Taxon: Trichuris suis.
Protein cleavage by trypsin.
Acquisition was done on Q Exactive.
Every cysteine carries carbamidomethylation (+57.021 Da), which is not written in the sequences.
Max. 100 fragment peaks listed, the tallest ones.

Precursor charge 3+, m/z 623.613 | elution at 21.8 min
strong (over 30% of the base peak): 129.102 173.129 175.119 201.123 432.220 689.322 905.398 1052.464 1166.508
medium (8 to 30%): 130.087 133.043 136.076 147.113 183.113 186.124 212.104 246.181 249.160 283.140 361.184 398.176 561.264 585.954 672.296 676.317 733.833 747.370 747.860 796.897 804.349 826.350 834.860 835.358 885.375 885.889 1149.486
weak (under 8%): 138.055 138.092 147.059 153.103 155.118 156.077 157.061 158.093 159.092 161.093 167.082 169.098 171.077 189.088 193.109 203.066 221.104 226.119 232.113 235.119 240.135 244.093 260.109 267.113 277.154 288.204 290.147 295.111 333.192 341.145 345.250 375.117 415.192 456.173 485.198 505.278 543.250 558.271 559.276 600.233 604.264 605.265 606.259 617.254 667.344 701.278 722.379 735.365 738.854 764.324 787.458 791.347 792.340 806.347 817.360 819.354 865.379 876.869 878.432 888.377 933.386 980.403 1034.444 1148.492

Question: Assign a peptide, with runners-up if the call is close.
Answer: VTSDDGKNFTDQEAADR
Match confidence: 99%

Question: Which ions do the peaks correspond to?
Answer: 158.093 is y(1)-NH3 | 161.093 is int TS-CO | 171.077 is int TS-H2O | 173.129 is a(2) | 175.119 is y(1) | 183.113 is b(2)-H2O | 186.124 is int GK | 189.088 is int TS | 201.123 is b(2) | 203.066 is int SD | 244.093 is int DQ | 290.147 is y(2) | 361.184 is y(3) | 375.117 is int SDDG | 415.192 is y(4)-NH3 | 432.220 is y(4) | 543.250 is y(5)-H2O | 561.264 is y(5) | 672.296 is y(6)-NH3 | 676.317 is y(12) 2+ | 689.322 is y(6) | 733.833 is y(13) 2+ | 791.347 is y(14) 2+ | 804.349 is y(7) | 826.350 is y(15)-NH3 2+ | 834.860 is y(15) 2+ | 835.358 is y(15) 2+ isotope | 876.869 is y(16)-NH3 2+ | 885.375 is y(16) 2+ | 888.377 is y(8)-NH3 | 905.398 is y(8) | 1052.464 is y(9) | 1148.492 is y(10)-H2O | 1149.486 is y(10)-NH3 | 1166.508 is y(10)

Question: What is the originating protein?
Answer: Dolichyl-diphosphooligosaccharide--protein glycosyltransferase subunit 2 (M513_10335, A0A085LUY4), residues 19 to 35 (shared; other genes: 1).

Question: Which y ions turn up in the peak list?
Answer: y1, y2, y3, y4, y5, y6, y7, y8, y9, y10, y12, y13, y14, y15 and y16.

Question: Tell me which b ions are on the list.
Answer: b2.